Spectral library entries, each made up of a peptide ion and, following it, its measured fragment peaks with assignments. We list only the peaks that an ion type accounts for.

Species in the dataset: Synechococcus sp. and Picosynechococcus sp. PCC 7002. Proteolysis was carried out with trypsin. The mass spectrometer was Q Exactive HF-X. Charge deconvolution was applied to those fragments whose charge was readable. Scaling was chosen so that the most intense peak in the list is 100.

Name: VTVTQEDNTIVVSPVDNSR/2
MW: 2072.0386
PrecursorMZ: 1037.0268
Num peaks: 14
201.1232 20 b2
282.1804 11 b3-H2O
359.1550 14 int. TQE
376.1941 17 y3
491.2181 12 y4
687.3409 58 y6
774.3712 100 y7
873.4445 66 y8
970.4310 12 b9-H2O
972.5102 85 y9
988.4666 16 b9
1085.5809 39 y10
1186.6260 21 y11
1544.7427 21 y14
Confidence: very strong, 99%

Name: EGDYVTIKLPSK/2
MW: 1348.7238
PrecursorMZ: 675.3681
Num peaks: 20
234.1440 19 y2
242.1857 8 int. IK
251.1039 6 int. DY-CO
279.0970 10 int. DY
284.0872 34 b3-H2O
302.0974 46 b3
313.1858 17 y3-H2O
331.1965 100 y3
336.1165 10 int. GDY
343.2328 16 y6++
444.2815 28 y4
447.1488 14 b4-H2O
456.3192 35 int. TIKL
572.3756 33 y5
647.2682 11 b6-H2O
685.4599 22 y6
786.5045 99 y7
885.5685 30 y8
1001.5293 14 b9-H2O
1019.5416 12 b9
Confidence: very strong, 99%

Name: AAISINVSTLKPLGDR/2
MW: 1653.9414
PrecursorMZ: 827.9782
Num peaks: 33
201.1225 13 int. IS
211.1432 6 int. PL
214.1186 6 int. NV
254.1490 6 int. AIS-H2O
256.1652 15 b3
272.1598 4 int. AIS
315.1654 10 int. SIN
325.1864 54 b4-H2O
343.1963 28 b4
347.1672 4 y3
414.2344 6 int. SINV
438.2675 12 b5-H2O
493.7846 4 y9++
552.3099 4 b6-H2O
553.2967 3 b6-NH3
557.3017 76 y5
570.3235 3 b6
600.3396 5 y11++
651.3707 4 b7-H2O
656.8853 3 y12++
669.3922 7 b7
685.3999 22 y6
792.4606 3 y15++
798.4872 14 y7
818.9587 4 prec-H2O++
899.5231 22 y8
986.5588 100 y9
1085.6299 35 y10
1182.6404 10 y11-NH3
1199.6733 95 y11
1312.7500 21 y12
1399.7834 44 y13
1654.9500 43 prec
Confidence: very strong, 99%

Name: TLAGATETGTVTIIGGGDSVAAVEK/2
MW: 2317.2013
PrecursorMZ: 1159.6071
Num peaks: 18
276.1571 13 y2
375.2234 12 y3
396.2264 17 b5-H2O
414.2354 10 b5
446.2596 17 y4
497.2682 10 b6-H2O
517.2985 30 y5
626.3158 18 b7-H2O
703.3928 22 y7
932.4643 13 y10
989.4852 100 y11
1102.5729 62 y12
1103.5618 24 b12
1215.6461 24 y13
1316.6882 87 y14
1415.7567 21 y15
1573.8223 29 y17
1904.9497 15 y20
Confidence: very strong, 99%

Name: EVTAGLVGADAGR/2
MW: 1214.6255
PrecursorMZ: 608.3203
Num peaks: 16
201.1232 94 a2
211.1070 24 b2-H2O
229.1179 27 b2
230.1131 23 int. TAG
303.1767 80 y3
312.1549 34 b3-H2O
330.1611 11 b3
383.1900 19 b4-H2O
440.2115 33 b5-H2O
489.2404 12 y5
546.2628 100 y6
645.3316 85 y7
758.4128 17 y8
815.4286 88 y9
886.4674 38 y10
987.5156 44 y11
Confidence: very strong, 99%